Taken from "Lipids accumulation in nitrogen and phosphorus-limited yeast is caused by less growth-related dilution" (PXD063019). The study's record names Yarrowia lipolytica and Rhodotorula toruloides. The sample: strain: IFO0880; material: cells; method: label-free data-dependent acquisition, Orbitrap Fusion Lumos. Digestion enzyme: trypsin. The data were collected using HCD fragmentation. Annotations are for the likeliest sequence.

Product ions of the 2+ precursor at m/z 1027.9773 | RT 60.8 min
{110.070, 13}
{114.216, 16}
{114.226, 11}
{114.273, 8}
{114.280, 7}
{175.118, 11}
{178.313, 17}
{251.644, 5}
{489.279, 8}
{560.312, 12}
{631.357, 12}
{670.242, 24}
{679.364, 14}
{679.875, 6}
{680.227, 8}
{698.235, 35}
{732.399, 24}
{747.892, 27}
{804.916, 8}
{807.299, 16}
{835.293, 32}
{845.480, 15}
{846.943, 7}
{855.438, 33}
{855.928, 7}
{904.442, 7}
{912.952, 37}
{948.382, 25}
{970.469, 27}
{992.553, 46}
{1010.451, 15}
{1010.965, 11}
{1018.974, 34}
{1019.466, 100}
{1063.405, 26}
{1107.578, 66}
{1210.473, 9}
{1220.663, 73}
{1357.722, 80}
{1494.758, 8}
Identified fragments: imm. H (110.070), y1 (175.118), y4 (489.279), y5 (560.312), y6 (631.357), a6 (670.242), y12++ (679.364), b6-H2O (680.227), b6 (698.235), y7 (732.399), y13++ (747.892), y14++ (804.916), a7 (807.299), b7 (835.293), y8 (845.480), y15++ (855.438), y16-NH3++ (904.442), y16++ (912.952), b8 (948.382), y17++ (970.469), y9 (992.553), p-H2O++ (1018.974), p-NH3++ (1019.466), b9 (1063.405), y10 (1107.578), b10 (1210.473), y11 (1220.663), y12 (1357.722)
Proposed peptide: DDDTNHHIDFITAASNLR (0.99)
PTMs: none; Elemental formula: C86H131N27O32; Monoisotopic mass: 2053.9453 Da; Bond coverage: 15 of 17; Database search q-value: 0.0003; Neutral mass: 2053.940 Da; Residues whose order the peaks leave open: S15-L17